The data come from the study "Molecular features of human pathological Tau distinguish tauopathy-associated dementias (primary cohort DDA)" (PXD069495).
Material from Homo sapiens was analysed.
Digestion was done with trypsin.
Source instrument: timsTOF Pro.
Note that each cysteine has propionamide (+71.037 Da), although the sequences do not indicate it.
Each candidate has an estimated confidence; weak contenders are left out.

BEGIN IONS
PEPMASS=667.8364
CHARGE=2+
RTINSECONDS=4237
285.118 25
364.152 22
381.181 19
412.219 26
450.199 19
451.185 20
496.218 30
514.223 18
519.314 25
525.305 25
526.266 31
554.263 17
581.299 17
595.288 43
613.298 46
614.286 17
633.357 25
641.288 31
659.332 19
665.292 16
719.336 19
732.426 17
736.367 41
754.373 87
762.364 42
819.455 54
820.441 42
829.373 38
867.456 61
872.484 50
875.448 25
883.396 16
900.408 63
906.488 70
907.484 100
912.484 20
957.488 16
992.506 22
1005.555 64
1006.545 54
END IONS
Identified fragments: 381.18 y3+; 581.30 y5+; 992.51 y9+; 554.26 b5+; 641.29 b6+; 754.37 b7+; 867.46 b8+; 364.15 y3-NH3+; 450.20 y4-H2O+; 451.19 y4-NH3+; 736.37 b7-H2O+; 526.27 a5+; 613.30 a6+; 659.33 prec-NH3++; 412.22 int(PNSL); 525.31 int(PNSLI)
Candidates, best first:
1) VENPNSLISQSF	high
Modified residues: none
Chemical formula: C58H91N15O21
Calculated monoisotopic mass: 1333.6514 Da
Share of listed intensity explained: 36%
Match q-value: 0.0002
Source protein: Ankyrin-3 (ANK3, Q12955)
Residues: 4124-4135
Organism: Homo sapiens
Observed mass: 1333.658 Da
Termini: one end was not made by the enzyme
Residues whose order the peaks leave open: V1-N3, P4-N5, Q10-F12